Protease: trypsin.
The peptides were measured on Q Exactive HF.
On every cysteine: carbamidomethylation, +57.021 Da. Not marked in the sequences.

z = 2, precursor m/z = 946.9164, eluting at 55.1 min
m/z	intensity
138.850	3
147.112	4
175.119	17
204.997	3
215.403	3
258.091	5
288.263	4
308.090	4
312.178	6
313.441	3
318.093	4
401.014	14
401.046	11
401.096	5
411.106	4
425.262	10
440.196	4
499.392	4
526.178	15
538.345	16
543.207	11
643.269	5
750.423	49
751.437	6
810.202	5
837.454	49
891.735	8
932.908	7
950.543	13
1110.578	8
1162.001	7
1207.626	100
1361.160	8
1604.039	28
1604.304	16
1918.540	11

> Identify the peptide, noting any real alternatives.
[-17.0265]-QPSDDCPCLSPDIIHR (prob. 99%)

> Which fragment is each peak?
m/z 175.12: y1
m/z 258.09: CP internal
m/z 312.18: y2
m/z 318.09: SDD internal
m/z 425.26: y3
m/z 526.18: b5
m/z 538.35: y4
m/z 750.42: y6
m/z 837.45: y7
m/z 950.54: y8
m/z 1110.58: y9
m/z 1207.63: y10

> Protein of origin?
Fragile X related 2, frx2 (A0A3Q0KCP9), residues 161 to 176.

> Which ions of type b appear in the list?
b5.